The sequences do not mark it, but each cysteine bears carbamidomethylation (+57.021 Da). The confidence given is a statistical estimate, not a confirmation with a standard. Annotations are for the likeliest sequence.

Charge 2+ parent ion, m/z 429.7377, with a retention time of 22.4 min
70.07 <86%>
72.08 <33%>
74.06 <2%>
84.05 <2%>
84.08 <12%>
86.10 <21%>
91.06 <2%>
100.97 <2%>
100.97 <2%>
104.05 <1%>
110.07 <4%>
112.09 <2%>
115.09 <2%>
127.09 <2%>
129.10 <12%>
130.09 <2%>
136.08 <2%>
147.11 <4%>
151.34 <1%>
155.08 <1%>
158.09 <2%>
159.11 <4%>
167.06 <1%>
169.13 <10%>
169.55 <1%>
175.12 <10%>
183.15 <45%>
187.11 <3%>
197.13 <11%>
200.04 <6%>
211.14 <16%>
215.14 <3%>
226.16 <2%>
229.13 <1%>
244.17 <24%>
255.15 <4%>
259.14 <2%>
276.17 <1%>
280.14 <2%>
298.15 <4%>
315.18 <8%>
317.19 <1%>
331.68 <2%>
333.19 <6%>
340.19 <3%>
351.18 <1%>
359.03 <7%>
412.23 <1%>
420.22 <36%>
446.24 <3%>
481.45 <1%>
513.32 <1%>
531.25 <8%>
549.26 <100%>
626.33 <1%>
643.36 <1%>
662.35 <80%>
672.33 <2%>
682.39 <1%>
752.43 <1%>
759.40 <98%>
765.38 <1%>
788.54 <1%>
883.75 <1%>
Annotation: 175.12 y1 +R; 276.17 y2 +T; 420.22 y4 +GS; 549.26 y5 +E; 662.35 y6 +L; 331.68 y6^2+; 759.40 y7 +P; 197.13 b2 +VP; 158.09 y1-NH3; 259.14 y2-NH3; 531.25 y5-H2O; 169.13 a2; 183.15 int. PL-CO; 211.14 int. PL; 340.19 int. PLE; 70.07 immonium P; 72.08 immonium V; 74.06 immonium T; 84.05 immonium E-H2O; 86.10 immonium L/I; 112.09 immonium R-NH3
Putative peptide: VPLEGSTR
Probability correct: 0.95
PTMs: none
Calculated monoisotopic mass: 857.4607 Da
Precursor error: +0.2 ppm
Share of listed intensity explained: 80%
From protein: Glutamate--tRNA ligase (gltX, A0A0B7GWK5)
Protein positions: 157-164

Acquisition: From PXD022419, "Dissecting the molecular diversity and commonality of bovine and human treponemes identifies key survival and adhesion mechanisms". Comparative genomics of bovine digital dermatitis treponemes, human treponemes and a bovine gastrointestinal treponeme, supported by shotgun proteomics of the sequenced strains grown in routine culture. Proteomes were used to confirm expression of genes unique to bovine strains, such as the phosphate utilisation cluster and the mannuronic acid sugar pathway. Conditions of this sample: organism: Treponema phagedenis; material: cell pellet. Cleaved with trypsin. Data acquired on Q Exactive.